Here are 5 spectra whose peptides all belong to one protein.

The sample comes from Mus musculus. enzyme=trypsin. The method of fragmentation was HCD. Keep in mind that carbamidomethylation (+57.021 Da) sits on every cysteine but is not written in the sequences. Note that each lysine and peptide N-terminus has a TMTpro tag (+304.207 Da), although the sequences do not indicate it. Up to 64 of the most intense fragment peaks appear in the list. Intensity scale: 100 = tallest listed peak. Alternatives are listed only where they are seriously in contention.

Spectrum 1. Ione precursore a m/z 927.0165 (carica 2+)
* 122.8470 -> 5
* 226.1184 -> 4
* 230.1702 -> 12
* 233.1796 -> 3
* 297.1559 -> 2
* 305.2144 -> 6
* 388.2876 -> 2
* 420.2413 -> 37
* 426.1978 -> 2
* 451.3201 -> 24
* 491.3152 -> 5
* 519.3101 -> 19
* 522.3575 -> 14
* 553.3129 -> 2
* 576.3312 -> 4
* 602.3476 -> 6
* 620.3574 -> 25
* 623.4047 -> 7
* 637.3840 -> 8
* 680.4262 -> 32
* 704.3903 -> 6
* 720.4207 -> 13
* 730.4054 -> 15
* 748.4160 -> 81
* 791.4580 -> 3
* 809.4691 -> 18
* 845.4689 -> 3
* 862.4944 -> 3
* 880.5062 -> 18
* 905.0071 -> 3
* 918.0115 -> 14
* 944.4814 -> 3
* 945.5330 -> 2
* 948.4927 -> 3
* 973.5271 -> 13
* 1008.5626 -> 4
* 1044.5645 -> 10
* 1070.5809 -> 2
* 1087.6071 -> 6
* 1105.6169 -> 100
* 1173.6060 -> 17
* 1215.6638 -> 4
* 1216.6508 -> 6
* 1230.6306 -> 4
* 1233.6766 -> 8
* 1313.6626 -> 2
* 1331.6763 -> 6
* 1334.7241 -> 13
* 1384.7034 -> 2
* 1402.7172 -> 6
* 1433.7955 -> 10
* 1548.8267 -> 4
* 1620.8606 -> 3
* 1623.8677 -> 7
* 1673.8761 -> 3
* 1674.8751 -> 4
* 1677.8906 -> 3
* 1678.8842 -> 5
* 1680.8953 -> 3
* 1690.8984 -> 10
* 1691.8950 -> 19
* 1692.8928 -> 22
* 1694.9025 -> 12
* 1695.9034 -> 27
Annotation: y1 +K 451.32, y2 +A 522.36, y3 +T 623.40, y4 +G 680.43, y5 +E 809.47, y6 +A 880.51, y7 +Q 1008.56, y8 +P 1105.62, y8^2 553.31, y9 +Q 1233.68, y10 +T 1334.72, y11 +V 1433.80, b1 +D 420.24, b2 +V 519.31, b3 +T 620.36, b4 +Q 748.42, b5 +P 845.47, b6 +Q 973.53, b7 +A 1044.56, b8 +E 1173.61, b9 +G 1230.63, b10 +T 1331.68, b11 +A 1402.72, y5-H2O 791.46, y6-H2O 862.49, y8-H2O 1087.61, y9-H2O 1215.66, y9-NH3 1216.65, b3-H2O 602.35, b4-H2O 730.41, b10-H2O 1313.66, b11-H2O 1384.70, a2 491.32, a4 720.42, a6 945.53, precursor-H2O^2 918.01, internal QP 226.12, internal PQA 297.16, internal PQAE 426.20, cleaved tag 305.21
ID: DVTQPQAEGTAK, 0.99

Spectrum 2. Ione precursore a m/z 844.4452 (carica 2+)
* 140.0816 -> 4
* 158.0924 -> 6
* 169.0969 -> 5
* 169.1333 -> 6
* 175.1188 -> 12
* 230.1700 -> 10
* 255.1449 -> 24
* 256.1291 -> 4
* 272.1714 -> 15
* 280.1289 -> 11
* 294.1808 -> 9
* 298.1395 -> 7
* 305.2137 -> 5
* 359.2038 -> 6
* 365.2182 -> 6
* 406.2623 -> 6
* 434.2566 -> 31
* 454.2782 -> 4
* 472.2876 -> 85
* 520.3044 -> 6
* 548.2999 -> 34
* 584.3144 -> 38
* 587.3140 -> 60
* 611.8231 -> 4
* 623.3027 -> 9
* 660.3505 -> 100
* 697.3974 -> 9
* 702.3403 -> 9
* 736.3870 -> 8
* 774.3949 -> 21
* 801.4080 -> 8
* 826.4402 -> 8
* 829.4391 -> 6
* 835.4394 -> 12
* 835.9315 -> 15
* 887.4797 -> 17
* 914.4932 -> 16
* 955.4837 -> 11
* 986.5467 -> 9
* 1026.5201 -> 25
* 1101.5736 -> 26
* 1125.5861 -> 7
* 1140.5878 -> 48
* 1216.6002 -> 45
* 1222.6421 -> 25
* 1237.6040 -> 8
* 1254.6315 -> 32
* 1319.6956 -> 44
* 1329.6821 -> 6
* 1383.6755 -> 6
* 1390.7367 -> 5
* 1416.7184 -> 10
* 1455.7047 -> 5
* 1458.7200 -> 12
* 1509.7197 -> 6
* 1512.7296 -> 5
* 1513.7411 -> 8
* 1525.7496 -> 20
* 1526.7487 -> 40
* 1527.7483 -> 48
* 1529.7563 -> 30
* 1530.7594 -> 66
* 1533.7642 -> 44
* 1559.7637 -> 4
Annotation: y1 +R 175.12, y2 +P 272.17, y3 +S 359.20, y4 +L 472.29, y5 +D 587.31, y6 +D 702.34, y7 +V 801.41, y8 +L 914.49, y10 +PE 1140.59, y11 +N 1254.63, b1 +E 434.26, b2 +N 548.30, b4 +PE 774.39, b5 +L 887.48, b6 +V 986.55, b7 +D 1101.57, b8 +D 1216.60, b9 +L 1329.68, b10 +S 1416.72, y1-NH3 158.09, y2-NH3 255.14, y4-H2O 454.28, y11-NH3 1237.60, a1 406.26, a2 520.30, precursor-H2O^2 835.44, precursor-NH3^2 835.93, cleaved tag 305.21
ID: ENPELVDDLSPR, 0.99

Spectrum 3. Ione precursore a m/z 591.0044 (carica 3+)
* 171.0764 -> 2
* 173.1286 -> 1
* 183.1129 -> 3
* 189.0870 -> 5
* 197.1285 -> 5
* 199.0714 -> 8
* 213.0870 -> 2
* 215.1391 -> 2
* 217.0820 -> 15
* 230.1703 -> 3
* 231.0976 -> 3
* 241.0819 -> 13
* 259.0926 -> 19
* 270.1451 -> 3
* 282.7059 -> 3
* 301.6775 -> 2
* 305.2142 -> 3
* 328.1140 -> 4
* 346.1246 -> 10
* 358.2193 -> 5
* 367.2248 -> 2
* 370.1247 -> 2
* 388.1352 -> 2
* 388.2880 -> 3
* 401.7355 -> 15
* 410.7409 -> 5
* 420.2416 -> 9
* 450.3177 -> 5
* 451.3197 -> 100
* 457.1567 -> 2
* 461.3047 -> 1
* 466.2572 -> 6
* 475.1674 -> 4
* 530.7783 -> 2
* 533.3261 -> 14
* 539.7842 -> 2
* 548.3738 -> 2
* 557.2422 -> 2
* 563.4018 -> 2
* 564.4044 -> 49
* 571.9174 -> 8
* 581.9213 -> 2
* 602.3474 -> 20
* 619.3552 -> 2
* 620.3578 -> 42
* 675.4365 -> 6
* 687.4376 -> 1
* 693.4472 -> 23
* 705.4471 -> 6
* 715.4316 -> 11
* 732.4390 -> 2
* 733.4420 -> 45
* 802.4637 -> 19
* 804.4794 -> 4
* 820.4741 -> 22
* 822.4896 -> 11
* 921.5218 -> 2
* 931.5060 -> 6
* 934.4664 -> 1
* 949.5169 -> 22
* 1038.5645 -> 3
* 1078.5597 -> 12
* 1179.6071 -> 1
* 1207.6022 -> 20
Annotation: y1 +K 451.32, y2 +I 564.40, y2^2 282.71, y3 +E 693.45, y4 +E 822.49, y6 +SE 1038.56, b1 +D 420.24, b2 +I 533.33, b3 +S 620.36, b4 +I 733.44, b5 +S 820.47, b6 +E 949.52, b7 +E 1078.56, b8 +E 1207.60, y3-H2O 675.44, y4-H2O 804.48, b3-H2O 602.35, b4-H2O 715.43, b5-H2O 802.46, b6-H2O 931.51, a4 705.45, a6 921.52, a8 1179.61, internal SE-CO 189.09, internal SE-H2O 199.07, internal SE 217.08, internal EE-CO 231.10, internal EE-H2O 241.08, internal EE 259.09, internal SEE-H2O 328.11, internal SEE 346.12, internal EEE-H2O 370.12, internal EEE 388.14, internal SEEE 475.17, cleaved tag 305.21
ID: DISISEEEIK, 0.99

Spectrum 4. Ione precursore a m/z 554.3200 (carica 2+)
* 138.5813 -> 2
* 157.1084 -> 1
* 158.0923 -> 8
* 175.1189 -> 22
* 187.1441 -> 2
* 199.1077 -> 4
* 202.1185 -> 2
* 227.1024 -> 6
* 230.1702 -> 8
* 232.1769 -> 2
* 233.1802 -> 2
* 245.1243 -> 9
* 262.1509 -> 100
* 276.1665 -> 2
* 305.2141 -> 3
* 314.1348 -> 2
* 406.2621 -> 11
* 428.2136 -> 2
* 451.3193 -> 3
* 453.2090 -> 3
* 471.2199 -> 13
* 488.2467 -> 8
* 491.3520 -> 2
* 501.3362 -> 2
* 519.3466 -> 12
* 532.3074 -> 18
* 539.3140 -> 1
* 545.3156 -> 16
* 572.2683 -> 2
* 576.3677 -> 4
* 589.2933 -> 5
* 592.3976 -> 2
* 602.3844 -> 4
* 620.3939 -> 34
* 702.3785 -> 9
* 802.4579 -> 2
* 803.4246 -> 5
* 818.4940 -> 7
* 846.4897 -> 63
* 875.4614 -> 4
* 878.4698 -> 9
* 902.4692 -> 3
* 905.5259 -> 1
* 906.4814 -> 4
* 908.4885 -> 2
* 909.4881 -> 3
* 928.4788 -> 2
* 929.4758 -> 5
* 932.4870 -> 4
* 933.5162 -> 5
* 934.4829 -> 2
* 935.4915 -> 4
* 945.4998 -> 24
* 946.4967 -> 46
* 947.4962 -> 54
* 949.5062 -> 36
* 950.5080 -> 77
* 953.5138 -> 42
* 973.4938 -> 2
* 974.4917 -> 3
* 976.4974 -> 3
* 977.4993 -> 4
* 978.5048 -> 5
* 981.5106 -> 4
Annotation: y1 +R 175.12, y2 +S 262.15, y4 +PE 488.25, y5 +T 589.29, y6 +I 702.38, b1 +T 406.26, b2 +I 519.35, b3 +T 620.39, b5 +PE 846.49, b6 +S 933.52, y1-H2O 157.11, y1-NH3 158.09, y2-NH3 245.12, y4-NH3 471.22, y5-NH3 572.27, b2-H2O 501.34, b3-H2O 602.38, a2 491.35, a3 592.40, a5 818.49, a6 905.53, precursor-H2O^2 545.32, internal TP 199.11, internal PE 227.10, internal PES 314.13, cleaved tag 305.21
ID: TITPESR, 0.95

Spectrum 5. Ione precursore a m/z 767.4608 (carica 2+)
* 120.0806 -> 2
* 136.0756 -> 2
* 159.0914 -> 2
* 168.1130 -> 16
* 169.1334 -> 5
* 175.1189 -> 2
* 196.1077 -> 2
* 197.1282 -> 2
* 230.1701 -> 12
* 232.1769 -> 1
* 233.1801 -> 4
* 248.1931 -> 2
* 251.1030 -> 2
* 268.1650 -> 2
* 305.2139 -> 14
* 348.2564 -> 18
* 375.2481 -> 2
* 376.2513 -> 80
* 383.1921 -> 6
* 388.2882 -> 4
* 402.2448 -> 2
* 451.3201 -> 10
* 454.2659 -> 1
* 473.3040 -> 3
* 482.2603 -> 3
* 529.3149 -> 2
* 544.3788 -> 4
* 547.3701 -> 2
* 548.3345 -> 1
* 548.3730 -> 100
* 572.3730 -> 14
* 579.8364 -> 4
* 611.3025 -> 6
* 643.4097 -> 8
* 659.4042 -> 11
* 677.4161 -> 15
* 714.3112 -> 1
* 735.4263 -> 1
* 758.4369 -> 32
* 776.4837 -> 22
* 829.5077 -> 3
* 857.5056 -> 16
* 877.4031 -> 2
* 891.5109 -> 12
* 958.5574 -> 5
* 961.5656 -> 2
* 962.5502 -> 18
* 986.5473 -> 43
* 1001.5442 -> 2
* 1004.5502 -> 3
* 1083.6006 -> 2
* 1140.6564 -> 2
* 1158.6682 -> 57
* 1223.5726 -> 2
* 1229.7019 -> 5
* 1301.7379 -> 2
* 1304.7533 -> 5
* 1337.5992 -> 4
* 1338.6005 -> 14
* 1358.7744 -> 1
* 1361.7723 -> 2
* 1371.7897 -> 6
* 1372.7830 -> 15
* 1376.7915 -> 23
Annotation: y1 +K 451.32, y2 +P 548.37, y3 +E 677.42, y4 +V 776.48, y5 +D 891.51, y6 +A 962.55, y8 +PV 1158.67, y8^2 579.84, b1 +A 376.25, b2 +P 473.30, b3 +V 572.37, b4 +A 643.41, b5 +D 758.44, b6 +V 857.51, b7 +E 986.55, b8 +P 1083.60, y3-H2O 659.40, y8-H2O 1140.66, a1 348.26, a3 544.38, a6 829.51, a7 958.56, internal PV-CO 169.13, internal PV 197.13, internal PVA 268.17, internal PVAD 383.19, internal PVADV 482.26, internal PVADVE 611.30, cleaved tag 305.21
ID: APVADVEPK, 0.99

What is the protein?
Protein piccolo (Pclo, Q9QYX7).